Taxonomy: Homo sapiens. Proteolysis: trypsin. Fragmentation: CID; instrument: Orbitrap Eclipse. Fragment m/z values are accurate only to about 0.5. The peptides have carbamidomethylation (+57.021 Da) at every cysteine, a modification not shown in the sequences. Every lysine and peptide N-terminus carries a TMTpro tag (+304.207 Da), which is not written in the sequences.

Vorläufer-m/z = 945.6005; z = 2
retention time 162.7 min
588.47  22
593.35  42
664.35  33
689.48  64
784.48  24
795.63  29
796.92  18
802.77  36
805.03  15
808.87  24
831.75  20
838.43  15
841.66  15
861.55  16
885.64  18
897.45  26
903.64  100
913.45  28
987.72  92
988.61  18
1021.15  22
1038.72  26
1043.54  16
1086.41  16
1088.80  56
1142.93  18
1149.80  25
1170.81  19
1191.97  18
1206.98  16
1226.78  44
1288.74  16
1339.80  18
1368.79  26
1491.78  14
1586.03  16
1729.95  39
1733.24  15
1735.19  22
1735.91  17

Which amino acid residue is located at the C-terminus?
Lysine, i.e. K.

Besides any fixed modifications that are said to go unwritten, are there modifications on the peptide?
Nope.

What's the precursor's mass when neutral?
Taking the proton mass 1.00728 off the m/z and then multiplying by 2 gives 1889.186 Da.

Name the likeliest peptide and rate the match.
#1 PLSSLTPLIAAAK (confidence 99%)

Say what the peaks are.
593.35 (y3), 664.35 (y4), 987.72 (y7), 1088.80 (y8), 1288.74 (y10), 689.48 (b4), 903.64 (b6), 1226.78 (b9), 1368.79 (b11), 784.48 (b5-H2O), 885.64 (b6-H2O), 988.61 (y7 M+1)